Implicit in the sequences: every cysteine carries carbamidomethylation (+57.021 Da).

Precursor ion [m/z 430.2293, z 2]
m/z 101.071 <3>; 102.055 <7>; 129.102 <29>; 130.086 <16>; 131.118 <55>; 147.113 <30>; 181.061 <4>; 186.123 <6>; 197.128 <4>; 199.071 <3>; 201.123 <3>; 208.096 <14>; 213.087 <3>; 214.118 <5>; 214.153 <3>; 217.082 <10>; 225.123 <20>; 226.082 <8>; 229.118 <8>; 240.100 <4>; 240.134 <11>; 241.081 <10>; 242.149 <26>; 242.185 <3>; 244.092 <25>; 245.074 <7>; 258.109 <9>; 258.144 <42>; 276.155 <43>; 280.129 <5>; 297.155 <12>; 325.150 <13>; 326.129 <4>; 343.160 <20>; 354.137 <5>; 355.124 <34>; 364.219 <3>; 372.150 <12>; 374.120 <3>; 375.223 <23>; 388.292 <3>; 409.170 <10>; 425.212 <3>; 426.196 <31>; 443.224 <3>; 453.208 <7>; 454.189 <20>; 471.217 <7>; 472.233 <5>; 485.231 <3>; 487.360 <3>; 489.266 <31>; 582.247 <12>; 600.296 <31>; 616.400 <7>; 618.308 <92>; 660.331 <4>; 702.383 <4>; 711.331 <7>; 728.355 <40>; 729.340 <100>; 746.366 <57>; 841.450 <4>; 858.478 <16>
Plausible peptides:
  LQENVEK	0.50
  IQENVEK	0.50
The sequence fits with Ile and with Leu.
Neutral mass: 858.444 Da
Interpreted peaks (best match): immonium Q = 101.071, immonium E = 102.055, y_1-H2O = 129.102, y_1-NH3 = 130.086, y_1 = 147.113, internal NV-CO = 186.123, internal VE-CO = 201.123, internal NV = 214.118, a_2 = 214.153, b_2-NH3 = 225.123, internal EN-H2O = 226.082, internal VE = 229.118, b_2 = 242.149, internal EN = 244.092, internal QE = 258.109, y_2-H2O = 258.144, y_2 = 276.155, internal ENV-H2O = 325.150, internal ENV = 343.160, internal QEN = 372.150, y_3 = 375.223, internal QENV = 471.217, b_4 = 485.231, y_4 = 489.266, y_5-H2O = 600.296, y_5 = 618.308, y_6-H2O = 728.355, y_6-NH3 = 729.340, y_6 = 746.366

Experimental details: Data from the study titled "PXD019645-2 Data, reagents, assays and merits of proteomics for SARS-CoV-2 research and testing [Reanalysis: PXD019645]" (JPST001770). Digested with trypsin. Recorded on Orbitrap Fusion Lumos.